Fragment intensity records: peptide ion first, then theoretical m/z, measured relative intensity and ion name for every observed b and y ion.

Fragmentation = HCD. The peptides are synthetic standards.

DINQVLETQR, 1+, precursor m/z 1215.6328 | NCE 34
175.12 ... 69 [y1]
229.12 ... 14 [b2]
303.18 ... 17 [y2]
343.16 ... 23 [b3]
404.23 ... 69 [y3]
471.22 ... 87 [b4]
533.27 ... 11 [y4]
570.29 ... 72 [b5]
646.35 ... 13 [y5]
683.37 ... 16 [b6]
745.42 ... 11 [y6]
812.41 ... 11 [b7]
873.48 ... 11 [y7]
913.46 ... 6 [b8]
987.52 ... 4 [y8]
1100.61 ... 100 [y9]

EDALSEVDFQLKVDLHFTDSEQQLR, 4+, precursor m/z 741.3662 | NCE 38
175.12 ... 61 [y1]
245.08 ... 74 [b2]
288.20 ... 11 [y2]
316.11 ... 39 [b3]
416.26 ... 8 [y3]
544.32 ... 31 [y4]
630.80 ... 25 [y10^2+]
673.36 ... 10 [y5]
687.34 ... 14 [y11^2+]
744.86 ... 6 [y12^2+]
760.39 ... 91 [y6]
794.39 ... 14 [y13^2+]
845.42 ... 5 [y21^3+]
858.44 ... 22 [y14^2+]
875.42 ... 38 [y7]
914.98 ... 20 [y15^2+]
976.47 ... 100 [y8]
1052.54 ... 6 [y17^2+]
1110.06 ... 8 [y18^2+]
1123.54 ... 86 [y9]
1159.59 ... 8 [y19^2+]
1260.60 ... 36 [y10]
1373.68 ... 12 [y11]
1488.71 ... 20 [y12]
1587.78 ... 10 [y13]

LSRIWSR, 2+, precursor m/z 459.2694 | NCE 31
175.12 ... 100 [y1]
201.12 ... 34 [b2]
262.15 ... 20 [y2]
357.22 ... 43 [b3]
359.21 ... 20 [y5^2+]
372.21 ... 8 [b6^2+]
402.73 ... 31 [y6^2+]
448.23 ... 54 [y3]
470.31 ... 17 [b4]
561.31 ... 88 [y4]
656.39 ... 35 [b5]
743.42 ... 48 [b6]
804.45 ... 17 [y6]

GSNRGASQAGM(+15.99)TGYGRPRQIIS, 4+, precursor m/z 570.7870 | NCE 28
106.05 ... 3 [y1]
145.06 ... 3 [b2]
272.14 ... 3 [b6^2+]
315.65 ... 7 [b7^2+]
379.68 ... 15 [b8^2+]
415.20 ... 16 [b4]
443.71 ... 5 [b10^2+]
463.78 ... 2 [y8^2+]
465.58 ... 3 [y12^3+]
472.23 ... 3 [b5]
484.59 ... 1 [y13^3+]
508.26 ... 4 [y14^3+]
517.23 ... 2 [b11^2+]
543.26 ... 27 [b6]
550.95 ... 2 [y15^3+]
573.82 ... 28 [y10^2+]
579.96 ... 1 [y16^3+]
624.35 ... 55 [y11^2+]
630.30 ... 16 [b7]
688.00 ... 2 [b20^3+]
697.86 ... 28 [y12^2+]
712.70 ... 9 [y20^3+]
726.37 ... 100 [y13^2+]
758.35 ... 17 [b8]
761.89 ... 79 [y14^2+]
825.92 ... 8 [y15^2+]
829.39 ... 8 [b9]
869.44 ... 3 [y16^2+]
886.41 ... 3 [b10]

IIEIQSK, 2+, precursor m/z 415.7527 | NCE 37
147.11 ... 30 [y1]
227.18 ... 21 [b2]
234.14 ... 100 [y2]
356.22 ... 16 [b3]
362.20 ... 54 [y3]
475.29 ... 54 [y4]
604.33 ... 67 [y5]
717.41 ... 24 [y6]

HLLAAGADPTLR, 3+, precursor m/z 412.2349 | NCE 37
175.12 ... 51 [y1]
243.66 ... 17 [y4^2+]
251.15 ... 61 [b2]
288.20 ... 14 [y2]
364.23 ... 15 [b3]
389.25 ... 39 [y3]
435.27 ... 24 [b4]
486.30 ... 100 [y4]
506.31 ... 6 [b5]
563.33 ... 26 [b6]
601.33 ... 4 [y5]
634.37 ... 4 [b7]

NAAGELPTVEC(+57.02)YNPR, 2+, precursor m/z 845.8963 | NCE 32
175.12 ... 2 [y1]
186.09 ... 20 [b2]
257.12 ... 12 [b3]
272.17 ... 7 [y2]
314.15 ... 5 [b4]
386.21 ... 2 [y3]
443.19 ... 12 [b5]
549.28 ... 2 [y4]
556.27 ... 5 [b6]
568.26 ... 10 [y9^2+]
624.81 ... 2 [y10^2+]
709.31 ... 8 [y5]
838.35 ... 12 [y6]
937.42 ... 5 [y7]
1038.47 ... 6 [y8]
1135.52 ... 100 [y9]
1248.60 ... 15 [y10]
1377.65 ... 3 [y11]
1434.67 ... 12 [y12]
1505.71 ... 3 [y13]

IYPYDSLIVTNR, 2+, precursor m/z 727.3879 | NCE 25
277.15 ... 9 [b2]
390.21 ... 4 [y3]
489.28 ... 7 [y4]
589.31 ... 100 [y10^2+]
602.36 ... 9 [y5]
670.85 ... 9 [y11^2+]
715.45 ... 2 [y6]
802.48 ... 4 [y7]
917.51 ... 9 [y8]
1080.57 ... 4 [y9]
1177.62 ... 26 [y10]

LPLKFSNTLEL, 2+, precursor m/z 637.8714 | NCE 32
132.10 ... 26 [y1]
211.14 ... 32 [b2]
261.14 ... 15 [y2]
324.23 ... 10 [b3]
451.26 ... 22 [b8^2+]
452.32 ... 13 [b4]
507.80 ... 10 [b9^2+]
572.32 ... 10 [b10^2+]
581.33 ... 6 [y10^2+]
599.39 ... 12 [b5]
686.42 ... 7 [b6]
800.47 ... 15 [b7]
901.51 ... 100 [b8]
951.51 ... 18 [y8]
1014.60 ... 41 [b9]
1064.60 ... 12 [y9]
1143.64 ... 18 [b10]
1161.65 ... 10 [y10]

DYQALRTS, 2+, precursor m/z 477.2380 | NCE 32
106.05 ... 2 [y1]
207.10 ... 5 [y2]
279.10 ... 15 [b2]
363.20 ... 20 [y3]
407.16 ... 10 [b3]
424.72 ... 2 [b7^2+]
476.28 ... 35 [y4]
478.19 ... 4 [b4]
547.32 ... 100 [y5]
675.38 ... 87 [y6]
747.38 ... 3 [b6]
848.43 ... 7 [b7]

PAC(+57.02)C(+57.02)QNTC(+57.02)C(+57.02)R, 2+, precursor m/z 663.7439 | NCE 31
169.10 ... 39 [b2]
329.13 ... 55 [b3]
495.18 ... 46 [y3]
579.70 ... 81 [y8^2+]
596.23 ... 54 [y4]
615.22 ... 32 [y9^2+]
710.27 ... 95 [y5]
838.33 ... 71 [y6]
998.36 ... 67 [y7]
1158.39 ... 100 [y8]
1229.43 ... 77 [y9]

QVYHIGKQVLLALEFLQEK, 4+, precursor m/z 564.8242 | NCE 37
147.11 ... 19 [y1]
228.13 ... 17 [b2]
276.16 ... 23 [y2]
404.21 ... 38 [y3]
427.26 ... 7 [b11^3+]
517.30 ... 75 [y4]
528.26 ... 15 [b4]
618.36 ... 8 [b16^3+]
641.34 ... 9 [b5]
664.37 ... 100 [y5]
698.36 ... 12 [b6]
793.41 ... 81 [y6]
826.46 ... 6 [b7]
870.50 ... 7 [b15^2+]
906.49 ... 24 [y7]
977.53 ... 15 [y8]
1053.58 ... 11 [b9]
1090.61 ... 7 [y9]

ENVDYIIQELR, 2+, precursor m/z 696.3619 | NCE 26
175.12 ... 8 [y1]
244.09 ... 43 [b2]
288.20 ... 12 [y2]
343.16 ... 10 [b3]
417.25 ... 16 [y3]
458.19 ... 8 [b4]
467.77 ... 2 [y7^2+]
545.30 ... 49 [y4]
574.82 ... 2 [y9^2+]
621.25 ... 11 [b5]
658.39 ... 100 [y5]
734.34 ... 9 [b6]
771.47 ... 68 [y6]
847.42 ... 3 [b7]
934.54 ... 42 [y7]
1049.56 ... 71 [y8]
1148.63 ... 25 [y9]

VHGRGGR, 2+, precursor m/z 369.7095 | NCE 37
175.12 ... 40 [y1]
237.13 ... 57 [b2]
251.65 ... 15 [y5^2+]
289.16 ... 28 [y3]
294.16 ... 4 [b3]
320.18 ... 100 [y6^2+]
502.28 ... 15 [y5]
564.30 ... 6 [b6]